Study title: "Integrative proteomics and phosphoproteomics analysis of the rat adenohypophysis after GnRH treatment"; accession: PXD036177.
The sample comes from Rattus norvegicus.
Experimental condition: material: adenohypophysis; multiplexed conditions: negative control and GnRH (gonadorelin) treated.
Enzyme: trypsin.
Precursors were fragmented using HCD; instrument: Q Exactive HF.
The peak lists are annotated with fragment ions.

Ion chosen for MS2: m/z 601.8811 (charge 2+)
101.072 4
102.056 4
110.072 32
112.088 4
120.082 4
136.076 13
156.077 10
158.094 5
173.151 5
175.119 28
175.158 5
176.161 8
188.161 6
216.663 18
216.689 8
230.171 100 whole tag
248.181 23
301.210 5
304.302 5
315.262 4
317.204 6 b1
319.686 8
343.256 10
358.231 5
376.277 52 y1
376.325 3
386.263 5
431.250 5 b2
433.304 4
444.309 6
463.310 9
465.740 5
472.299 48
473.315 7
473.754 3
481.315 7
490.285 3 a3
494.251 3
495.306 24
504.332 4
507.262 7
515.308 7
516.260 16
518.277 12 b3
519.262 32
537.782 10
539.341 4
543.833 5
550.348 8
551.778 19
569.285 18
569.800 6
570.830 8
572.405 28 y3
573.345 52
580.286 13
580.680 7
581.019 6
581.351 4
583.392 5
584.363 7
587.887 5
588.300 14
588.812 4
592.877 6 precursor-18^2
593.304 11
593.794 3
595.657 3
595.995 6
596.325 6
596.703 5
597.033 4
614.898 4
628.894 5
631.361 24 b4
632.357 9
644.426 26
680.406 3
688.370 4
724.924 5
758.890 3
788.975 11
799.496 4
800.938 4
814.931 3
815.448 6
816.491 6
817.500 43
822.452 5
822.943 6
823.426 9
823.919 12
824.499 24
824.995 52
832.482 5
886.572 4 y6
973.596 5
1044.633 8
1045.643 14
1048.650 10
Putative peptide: [+229.1629]-SNSLPVK[+229.1629] - 0.85
Mods: a TMT 6/10/11-plex tag on the N-terminus and a TMT 6/10/11-plex tag on K7
Elemental formula: C48[13C]8H97N11[15N]2O15
Monoisotopic mass: 1201.7436 Da
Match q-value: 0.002
Precursor neutral mass: 1201.748 Da
Order not fixed by the main ion series: P5-V6